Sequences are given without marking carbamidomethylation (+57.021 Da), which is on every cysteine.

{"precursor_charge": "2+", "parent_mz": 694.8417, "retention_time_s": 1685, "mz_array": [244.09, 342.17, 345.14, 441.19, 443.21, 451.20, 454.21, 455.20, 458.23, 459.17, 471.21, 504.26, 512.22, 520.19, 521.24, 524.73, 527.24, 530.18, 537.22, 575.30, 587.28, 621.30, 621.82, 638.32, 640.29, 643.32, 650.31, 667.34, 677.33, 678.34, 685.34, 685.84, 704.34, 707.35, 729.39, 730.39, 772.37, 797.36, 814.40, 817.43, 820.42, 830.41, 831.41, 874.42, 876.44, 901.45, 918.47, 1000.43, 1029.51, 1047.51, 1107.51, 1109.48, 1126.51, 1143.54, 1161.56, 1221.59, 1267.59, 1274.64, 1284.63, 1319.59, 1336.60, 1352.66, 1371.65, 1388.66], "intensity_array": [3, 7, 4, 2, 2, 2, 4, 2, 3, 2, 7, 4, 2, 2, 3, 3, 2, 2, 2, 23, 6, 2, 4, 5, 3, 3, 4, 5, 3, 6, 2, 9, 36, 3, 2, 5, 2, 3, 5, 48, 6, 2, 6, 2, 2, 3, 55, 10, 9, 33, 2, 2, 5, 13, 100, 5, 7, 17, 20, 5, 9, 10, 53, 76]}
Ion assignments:
mz,ion
504.26,y4
575.30,y5 +A
704.34,y6 +E
817.43,y7 +L
918.47,y8 +T
1047.51,y9 +E
1161.56,y10 +N
1274.64,y11 +L
342.17,b3 +NLN
471.21,b4 +E
685.34,b6 +TL
814.40,b7 +E
1000.43,b9 +AD
901.45,y8-NH3
1029.51,y9-H2O
1143.54,y10-H2O
667.34,b6-H2O
797.36,b7-NH3
685.84,precursor-H2O++
345.14,internal-NET
Match: NLNETLEADLEK - confident, 99%
PTMs: none | Theoretical neutral mass: 1387.6831 Da | Share of listed intensity explained: 57% | Bond coverage: 9 of 11 | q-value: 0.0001 | Organism: Periconia digitata | Stretches of unproven order: L10-K12

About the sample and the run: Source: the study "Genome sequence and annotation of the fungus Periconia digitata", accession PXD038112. The sample derives from Periconia digitata. Sample details: strain: Y3 (CNCM I-4278); material: mycelium. Enzyme: trypsin. Spectrometer: timsTOF Pro.